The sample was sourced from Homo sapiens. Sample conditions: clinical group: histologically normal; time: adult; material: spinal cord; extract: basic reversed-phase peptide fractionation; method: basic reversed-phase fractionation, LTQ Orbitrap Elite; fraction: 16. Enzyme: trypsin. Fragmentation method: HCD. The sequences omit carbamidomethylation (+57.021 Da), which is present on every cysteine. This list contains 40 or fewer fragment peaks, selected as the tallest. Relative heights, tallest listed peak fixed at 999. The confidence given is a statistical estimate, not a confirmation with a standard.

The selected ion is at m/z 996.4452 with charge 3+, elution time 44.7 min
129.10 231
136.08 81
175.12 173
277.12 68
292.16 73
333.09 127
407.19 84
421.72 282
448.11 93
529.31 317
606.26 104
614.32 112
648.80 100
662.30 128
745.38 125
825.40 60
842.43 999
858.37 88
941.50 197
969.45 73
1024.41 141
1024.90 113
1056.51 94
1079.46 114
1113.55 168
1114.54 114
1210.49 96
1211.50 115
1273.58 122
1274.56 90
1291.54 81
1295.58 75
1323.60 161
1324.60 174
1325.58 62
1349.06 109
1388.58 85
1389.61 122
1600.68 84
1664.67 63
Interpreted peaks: {"175.12": "y1", "529.31": "y4", "745.38": "y6", "842.43": "y7", "421.72": "y7++", "941.50": "y8", "1113.55": "y10", "1273.58": "y11", "292.16": "b2", "407.19": "b3", "1323.60": "b11", "662.30": "b11++", "825.40": "y7-NH3", "277.12": "internal FE", "333.09": "internal DCG", "448.11": "internal DCGD", "136.08": "Y immonium", "1324.60": "b11 iso1"}
Putative peptide: YKDSAQRDDMIFEDCGDVPSEPKER (very strong)
Modifications: only the fixed ones
Molecular formula: C124H191N35O47S2
Mass error: +2.2 ppm
Share of listed intensity explained: 60%
Cleavages seen: 10 of 24
Protein: Sodium/potassium-transporting ATPase subunit beta-1 (ATP1B1, P05026)
Residues: 112-136
Neutral mass: 2986.314 Da
Residues the ladder does not order: Y1-K2, S4-I11, F12-D14, G16-D17, S20-E21, P22-E24